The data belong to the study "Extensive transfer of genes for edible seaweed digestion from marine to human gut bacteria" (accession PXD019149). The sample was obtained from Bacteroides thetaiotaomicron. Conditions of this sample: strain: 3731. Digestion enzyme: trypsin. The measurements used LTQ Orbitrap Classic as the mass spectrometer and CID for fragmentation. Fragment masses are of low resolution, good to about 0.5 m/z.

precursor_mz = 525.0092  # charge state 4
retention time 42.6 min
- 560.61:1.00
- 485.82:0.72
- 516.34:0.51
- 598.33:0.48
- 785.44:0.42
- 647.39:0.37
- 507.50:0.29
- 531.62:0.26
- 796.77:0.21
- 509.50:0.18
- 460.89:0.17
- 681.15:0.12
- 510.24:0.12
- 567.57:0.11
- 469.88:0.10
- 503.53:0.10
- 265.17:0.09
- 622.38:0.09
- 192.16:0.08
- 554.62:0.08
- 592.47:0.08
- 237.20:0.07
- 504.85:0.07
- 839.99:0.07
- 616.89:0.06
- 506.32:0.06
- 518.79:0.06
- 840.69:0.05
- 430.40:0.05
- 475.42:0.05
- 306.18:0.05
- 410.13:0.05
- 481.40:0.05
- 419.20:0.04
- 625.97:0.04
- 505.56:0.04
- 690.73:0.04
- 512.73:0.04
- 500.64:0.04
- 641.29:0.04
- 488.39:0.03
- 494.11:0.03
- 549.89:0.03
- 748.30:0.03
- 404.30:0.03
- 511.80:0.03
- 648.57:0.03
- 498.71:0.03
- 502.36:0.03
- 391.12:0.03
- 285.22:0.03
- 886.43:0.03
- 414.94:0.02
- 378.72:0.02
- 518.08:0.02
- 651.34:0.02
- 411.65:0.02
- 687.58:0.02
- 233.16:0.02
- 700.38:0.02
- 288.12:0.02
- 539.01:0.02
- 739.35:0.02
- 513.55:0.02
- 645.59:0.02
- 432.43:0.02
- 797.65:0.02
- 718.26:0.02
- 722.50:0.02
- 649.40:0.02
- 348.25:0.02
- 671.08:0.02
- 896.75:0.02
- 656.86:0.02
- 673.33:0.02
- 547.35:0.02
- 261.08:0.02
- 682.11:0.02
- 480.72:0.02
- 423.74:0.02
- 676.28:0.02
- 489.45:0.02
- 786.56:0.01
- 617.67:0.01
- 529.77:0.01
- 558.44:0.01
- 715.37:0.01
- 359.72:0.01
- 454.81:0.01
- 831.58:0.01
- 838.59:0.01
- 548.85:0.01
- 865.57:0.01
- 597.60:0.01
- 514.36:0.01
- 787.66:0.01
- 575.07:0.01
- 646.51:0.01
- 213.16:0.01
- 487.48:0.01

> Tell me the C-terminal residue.
Lysine [K].

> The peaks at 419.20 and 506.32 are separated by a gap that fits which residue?
The difference is 87.12, which corresponds to serine (S), residue mass 87.03.

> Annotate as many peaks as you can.
y10++ = 539.01, y11++ +G = 567.57, y12++ +V = 616.89, y13+++ +F = 460.89, y15++ +PD = 796.77, y15+++ = 531.62, y16++ +S = 839.99, y16+++ = 560.61, y17+++ +I = 598.33, y18+++ +M[Oxidation] = 647.39, b3+ +ASM[Oxidation] = 306.18, b4+ +I = 419.20, b5+ +S = 506.32, b3-H2O+ = 288.12

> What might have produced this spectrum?
  ASM[Oxidation]ISPDFVGHTVAVHNGNK (99%)

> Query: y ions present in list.
y10, y11, y12, y13, y15, y16, y17 and y18.

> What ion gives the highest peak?
The signal at m/z 560.61 corresponds to y16+++, namely the last 16 residues (SPDFVGHTVAVHNGNK), charge 3+.

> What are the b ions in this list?
b3, b4 and b5.